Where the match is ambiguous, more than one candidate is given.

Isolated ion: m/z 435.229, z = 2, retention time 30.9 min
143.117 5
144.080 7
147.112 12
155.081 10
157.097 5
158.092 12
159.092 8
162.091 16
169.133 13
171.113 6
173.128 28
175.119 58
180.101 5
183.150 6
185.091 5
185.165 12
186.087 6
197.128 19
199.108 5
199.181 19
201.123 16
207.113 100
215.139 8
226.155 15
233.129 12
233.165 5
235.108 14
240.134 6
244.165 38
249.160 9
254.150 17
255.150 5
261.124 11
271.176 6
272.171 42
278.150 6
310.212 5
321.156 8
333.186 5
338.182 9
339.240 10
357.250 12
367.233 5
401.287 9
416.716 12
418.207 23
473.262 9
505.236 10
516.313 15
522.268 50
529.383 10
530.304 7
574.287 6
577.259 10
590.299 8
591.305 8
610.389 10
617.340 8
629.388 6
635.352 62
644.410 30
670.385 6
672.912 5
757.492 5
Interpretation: SFISPYR
P(correct): 90%
Modifications: none
Monoisotopic mass: 868.4443 Da
Explained intensity: 38%
Backbone bonds with an ion: 4 of 6
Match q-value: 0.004
Species: Madurella mycetomatis
Cleavage: one end was not made by the enzyme
Order not shown by the fragments: S1-F2, S4-P5
Fragment assignments:
158.09  y1-NH3
175.12  y1
207.11  a2
235.11  b2
321.16  y2-NH3
338.18  y2
418.21  y3-NH3
505.24  y4-NH3
522.27  y4
617.34  y5-H2O
635.35  y5

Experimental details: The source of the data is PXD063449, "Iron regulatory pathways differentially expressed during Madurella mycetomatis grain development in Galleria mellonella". Sample source (organism): Madurella mycetomatis. Digestion: trypsin. Measured on Q Exactive (HCD).